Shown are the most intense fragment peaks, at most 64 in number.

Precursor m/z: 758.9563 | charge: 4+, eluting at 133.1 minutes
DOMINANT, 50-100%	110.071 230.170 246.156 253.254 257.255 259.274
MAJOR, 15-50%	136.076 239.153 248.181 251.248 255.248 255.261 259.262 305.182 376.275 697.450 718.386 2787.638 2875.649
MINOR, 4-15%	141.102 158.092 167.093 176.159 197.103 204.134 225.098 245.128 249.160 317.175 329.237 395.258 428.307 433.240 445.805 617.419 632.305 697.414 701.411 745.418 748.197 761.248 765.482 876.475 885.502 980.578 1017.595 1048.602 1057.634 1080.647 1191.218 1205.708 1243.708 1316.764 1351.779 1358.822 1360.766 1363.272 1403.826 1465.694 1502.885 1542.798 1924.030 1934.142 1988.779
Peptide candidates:
1) TTHK(tmt)FAMK(tmt)VITQLK(tmt)PFLDAR (confidence 0.55)
2) something unlisted (confidence 0.45)
Measured neutral mass: 3031.796 Da
Annotated peaks: 110.07 is imm. H, 158.09 is y1-NH3, 230.17 is intact tag, 246.16 is y2, 697.41 is b4, 718.39 is y6, 1057.63 is y7-H2O, 1316.76 is y9, 1403.83 is b8, 1502.89 is b9, 2787.64 is b18

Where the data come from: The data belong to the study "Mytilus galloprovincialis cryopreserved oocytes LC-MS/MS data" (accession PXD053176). Organism: Mytilus galloprovincialis. Conditions of this sample: material: oocytes; multiplexed conditions: seawater control, DMSO 1.5 M, ethylene glycol 1.5 M, each cryoprotectant with flash freezing or monitored slow freezing; fraction: 8. The protease here was trypsin. Run on LTQ Orbitrap Elite.